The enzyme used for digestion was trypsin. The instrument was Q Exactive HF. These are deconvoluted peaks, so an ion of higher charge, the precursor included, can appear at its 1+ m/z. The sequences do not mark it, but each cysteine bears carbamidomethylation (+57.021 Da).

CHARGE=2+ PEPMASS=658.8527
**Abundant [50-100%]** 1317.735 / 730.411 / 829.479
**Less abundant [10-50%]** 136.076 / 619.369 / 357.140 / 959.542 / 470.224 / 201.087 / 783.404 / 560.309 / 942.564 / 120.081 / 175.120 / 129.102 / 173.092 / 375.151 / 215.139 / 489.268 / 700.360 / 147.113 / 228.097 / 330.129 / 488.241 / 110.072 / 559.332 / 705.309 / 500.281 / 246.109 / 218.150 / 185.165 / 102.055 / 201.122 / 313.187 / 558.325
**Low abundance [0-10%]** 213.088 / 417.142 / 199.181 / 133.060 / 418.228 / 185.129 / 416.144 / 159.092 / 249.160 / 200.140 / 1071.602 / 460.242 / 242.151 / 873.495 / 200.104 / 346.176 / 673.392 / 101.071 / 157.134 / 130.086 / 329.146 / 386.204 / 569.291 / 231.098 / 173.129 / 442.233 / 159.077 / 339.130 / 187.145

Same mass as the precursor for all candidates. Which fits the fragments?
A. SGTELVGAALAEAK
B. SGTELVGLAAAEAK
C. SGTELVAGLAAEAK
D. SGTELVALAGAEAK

Result: B, SGTELVGLAAAEAK.

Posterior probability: 99%
Peak assignments: immonium E = 102.055; y(1)-H2O = 129.102; y(1)-NH3 = 130.086; y(1) = 147.113; y(2)-H2O = 200.140; y(2)-NH3 = 201.122; y(2) = 218.150; b(3)-H2O = 228.097; int GLA = 242.151; b(3) = 246.109; int GLAA = 313.187; b(4)-H2O = 357.140; b(4) = 375.151; y(4) = 418.228; a(5) = 460.242; b(5)-H2O = 470.224; b(5) = 488.241; y(5) = 489.268; y(6) = 560.309; b(6)-H2O = 569.291; y(7) = 673.392; y(8) = 730.411; y(9) = 829.479; y(10) = 942.564; y(11) = 1071.602